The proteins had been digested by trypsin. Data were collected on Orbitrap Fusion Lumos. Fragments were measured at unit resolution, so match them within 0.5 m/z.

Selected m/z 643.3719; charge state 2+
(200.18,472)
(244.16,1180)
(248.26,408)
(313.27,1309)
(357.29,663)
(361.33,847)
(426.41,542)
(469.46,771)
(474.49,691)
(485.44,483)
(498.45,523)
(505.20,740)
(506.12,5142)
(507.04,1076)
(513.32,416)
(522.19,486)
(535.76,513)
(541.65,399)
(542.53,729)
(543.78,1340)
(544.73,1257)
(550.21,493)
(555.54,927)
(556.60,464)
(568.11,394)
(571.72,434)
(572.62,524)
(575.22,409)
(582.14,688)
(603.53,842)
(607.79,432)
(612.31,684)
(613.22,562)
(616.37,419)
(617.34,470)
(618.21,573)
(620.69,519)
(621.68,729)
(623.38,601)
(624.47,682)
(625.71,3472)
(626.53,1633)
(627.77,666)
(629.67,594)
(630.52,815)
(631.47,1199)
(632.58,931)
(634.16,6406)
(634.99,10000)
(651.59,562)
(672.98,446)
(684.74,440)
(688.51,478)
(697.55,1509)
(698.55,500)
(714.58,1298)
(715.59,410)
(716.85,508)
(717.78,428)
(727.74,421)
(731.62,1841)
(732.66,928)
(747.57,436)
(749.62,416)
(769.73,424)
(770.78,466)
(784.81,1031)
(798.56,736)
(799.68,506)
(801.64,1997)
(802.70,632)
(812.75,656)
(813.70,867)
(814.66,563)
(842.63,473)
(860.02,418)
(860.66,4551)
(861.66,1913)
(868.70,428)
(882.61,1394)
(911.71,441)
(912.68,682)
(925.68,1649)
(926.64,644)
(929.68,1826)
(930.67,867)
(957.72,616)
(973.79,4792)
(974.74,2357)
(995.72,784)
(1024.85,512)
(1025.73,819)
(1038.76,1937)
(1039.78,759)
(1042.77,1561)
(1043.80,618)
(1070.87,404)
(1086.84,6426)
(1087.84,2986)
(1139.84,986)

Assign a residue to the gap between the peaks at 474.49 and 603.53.
The gap comes to 129.04. The residue that fits is glutamate (E), residue mass 129.04.

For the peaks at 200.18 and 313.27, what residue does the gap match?
The gap is 113.09, which matches leucine or isoleucine (L/I), residue mass 113.08.

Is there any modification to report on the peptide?
None.

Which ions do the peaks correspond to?
b2: 200.18
y2: 248.26
b3: 313.27
y3: 361.33
b4: 426.41
y4: 474.49
b5: 555.54
y5: 603.53
p-H2O 2+: 634.16
y6-NH3: 714.58
y6-NH3 M+1: 715.59
y6: 731.62
y6 M+1: 732.66
y7-H2O: 842.63
y7: 860.66
y7 M+1: 861.66
b8: 925.68
b8 M+1: 926.64
y8: 973.79
y8 M+1: 974.74
b9: 1038.76
b9 M+1: 1039.78
y9: 1086.84
y9 M+1: 1087.84
b10: 1139.84

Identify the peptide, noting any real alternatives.
AQLLEQELITK (prob. 99%)